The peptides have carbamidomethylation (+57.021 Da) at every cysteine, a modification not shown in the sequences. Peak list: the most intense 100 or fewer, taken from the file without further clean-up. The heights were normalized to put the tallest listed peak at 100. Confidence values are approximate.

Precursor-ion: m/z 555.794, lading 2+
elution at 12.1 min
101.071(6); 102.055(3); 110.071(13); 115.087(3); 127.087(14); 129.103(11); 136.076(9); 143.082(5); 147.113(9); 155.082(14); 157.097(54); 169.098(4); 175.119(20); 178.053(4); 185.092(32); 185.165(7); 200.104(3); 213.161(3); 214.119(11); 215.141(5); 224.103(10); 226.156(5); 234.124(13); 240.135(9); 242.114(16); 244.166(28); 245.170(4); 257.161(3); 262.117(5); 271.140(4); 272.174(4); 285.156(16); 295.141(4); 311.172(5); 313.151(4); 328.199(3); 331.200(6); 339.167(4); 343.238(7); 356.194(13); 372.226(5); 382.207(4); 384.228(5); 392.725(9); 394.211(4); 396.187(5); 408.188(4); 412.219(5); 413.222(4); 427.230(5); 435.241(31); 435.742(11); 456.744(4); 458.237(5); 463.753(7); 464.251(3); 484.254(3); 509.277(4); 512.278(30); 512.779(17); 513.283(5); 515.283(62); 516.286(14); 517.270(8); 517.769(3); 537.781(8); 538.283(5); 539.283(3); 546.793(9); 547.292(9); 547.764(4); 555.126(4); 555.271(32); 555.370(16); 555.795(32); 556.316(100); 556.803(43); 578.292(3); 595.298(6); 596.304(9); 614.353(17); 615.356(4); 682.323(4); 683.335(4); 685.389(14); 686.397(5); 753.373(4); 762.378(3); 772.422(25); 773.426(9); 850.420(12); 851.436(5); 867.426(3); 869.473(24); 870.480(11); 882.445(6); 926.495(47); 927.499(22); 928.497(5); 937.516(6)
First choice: SPGPSAVPSSPK
How sure: 99%
Other contenders: none
Modified residues: none
Elemental formula: C48H79N13O17
Monoisotopic mass: 1109.5717 Da
Bonds covered: 10 of 11
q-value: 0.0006
Protein match: BAG family molecular chaperone regulator 3 (BAG3, O95817)
Cleavage: one end was not made by the enzyme
Order not fixed by the main ion series: P8-S9
Ion assignments: 127.087 = PG-CO internal, 129.103 = y1-H2O, 147.113 = y1, 155.082 = PG internal, 157.097 = a2, 185.092 = b2, 214.119 = a3, 224.103 = b3-H2O, 226.156 = y2-H2O, 242.114 = b3, 244.166 = y2, 245.170 = y2 iso1, 311.172 = a4, 313.151 = GPSA internal, 331.200 = y3, 339.167 = b4, 408.188 = b5-H2O, 435.241 = y9++, 435.742 = y9++ iso1, 463.753 = y10++, 464.251 = y10++ iso1, 512.278 = y11++, 512.779 = y11++ iso1, 513.283 = y11++ iso2, 515.283 = y5, 516.286 = y5 iso1, 539.283 = PSAVPS internal, 546.793 = prec-H2O++, 547.292 = prec-H2O++ iso1, 555.795 = prec++, 578.292 = b7-H2O, 596.304 = b7, 614.353 = y6, 615.356 = y6 iso1, 685.389 = y7, 686.397 = y7 iso1, 762.378 = b9-H2O, 772.422 = y8, 773.426 = y8 iso1, 867.426 = b10, 869.473 = y9, 870.480 = y9 iso1, 926.495 = y10, 927.499 = y10 iso1, 928.497 = y10 iso2

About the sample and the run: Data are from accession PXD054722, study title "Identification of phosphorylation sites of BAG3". The sample comes from Homo sapiens. The sample: strain: HEK293; material: cells; genotype: BAG3-FLAG + CaMKIIβ(D-S)-Myc overexpression; extract: anti-FLAG immunoprecipitate, BAG3 gel band, trypsin digest. The peptides come from proteins digested with trypsin. Which instrument and fragmentation? Q Exactive and HCD.